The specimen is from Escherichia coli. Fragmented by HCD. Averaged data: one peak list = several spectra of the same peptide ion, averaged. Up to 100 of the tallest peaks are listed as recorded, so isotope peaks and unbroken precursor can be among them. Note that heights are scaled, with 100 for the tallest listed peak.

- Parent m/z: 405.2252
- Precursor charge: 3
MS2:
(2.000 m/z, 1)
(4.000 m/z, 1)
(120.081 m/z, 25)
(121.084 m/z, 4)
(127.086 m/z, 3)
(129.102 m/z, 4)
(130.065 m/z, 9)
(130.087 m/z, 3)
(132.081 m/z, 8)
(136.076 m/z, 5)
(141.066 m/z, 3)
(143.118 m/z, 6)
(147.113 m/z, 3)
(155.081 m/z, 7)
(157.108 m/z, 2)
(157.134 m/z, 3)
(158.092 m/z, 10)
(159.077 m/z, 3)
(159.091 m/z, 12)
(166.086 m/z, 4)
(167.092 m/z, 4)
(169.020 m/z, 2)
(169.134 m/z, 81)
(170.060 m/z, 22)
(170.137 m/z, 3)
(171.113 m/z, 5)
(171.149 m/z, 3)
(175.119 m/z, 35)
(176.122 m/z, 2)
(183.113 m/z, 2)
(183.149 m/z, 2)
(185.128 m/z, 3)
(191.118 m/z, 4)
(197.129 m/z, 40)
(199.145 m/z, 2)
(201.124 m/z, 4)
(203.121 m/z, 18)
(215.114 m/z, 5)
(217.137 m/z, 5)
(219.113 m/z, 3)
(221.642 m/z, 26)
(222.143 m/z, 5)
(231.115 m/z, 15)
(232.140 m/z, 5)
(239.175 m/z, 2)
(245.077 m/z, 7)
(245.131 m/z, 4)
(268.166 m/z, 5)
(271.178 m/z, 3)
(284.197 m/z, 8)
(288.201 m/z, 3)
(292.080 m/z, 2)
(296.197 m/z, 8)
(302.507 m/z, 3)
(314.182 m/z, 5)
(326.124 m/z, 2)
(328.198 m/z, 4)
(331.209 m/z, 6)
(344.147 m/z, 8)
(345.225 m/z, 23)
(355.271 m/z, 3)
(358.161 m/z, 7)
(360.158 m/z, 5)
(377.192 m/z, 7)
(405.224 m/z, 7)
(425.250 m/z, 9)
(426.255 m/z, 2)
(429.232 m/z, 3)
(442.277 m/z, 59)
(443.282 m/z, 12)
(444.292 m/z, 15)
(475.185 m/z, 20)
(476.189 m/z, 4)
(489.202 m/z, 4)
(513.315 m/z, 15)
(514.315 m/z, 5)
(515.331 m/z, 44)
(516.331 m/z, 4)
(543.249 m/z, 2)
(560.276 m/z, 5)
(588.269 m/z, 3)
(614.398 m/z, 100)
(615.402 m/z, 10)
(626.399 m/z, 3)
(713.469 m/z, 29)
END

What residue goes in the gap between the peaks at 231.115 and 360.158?
The distance between the peaks is 129.043, which fits the residue mass of glutamate (E), 129.043.

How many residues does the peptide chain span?
11 amino acid residues.

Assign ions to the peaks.
175.119 is y1, 288.201 is y2, 345.225 is y3, 442.277 is y4, 221.642 is y4^2, 513.315 is y5, 626.399 is y6, 231.115 is b2, 360.158 is b3, 475.185 is b4, 588.269 is b5, 157.108 is y1-H2O, 158.092 is y1-NH3, 271.178 is y2-NH3, 328.198 is y3-NH3, 425.250 is y4-NH3, 203.121 is a2, 560.276 is a5, 405.224 is prec^3, 268.166 is internal-PGL, 344.147 is internal-VED, 358.161 is internal-EDI, 176.122 is y1 M+1, 222.143 is y4^2 M+1, 426.255 is y4-NH3 M+1, 443.282 is y4 M+1, 476.189 is b4 M+1, 514.315 is y5 M+1

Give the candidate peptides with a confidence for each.
  MVEDILAPGLR	0.99

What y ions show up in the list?
y1, y2, y3, y4, y5 and y6.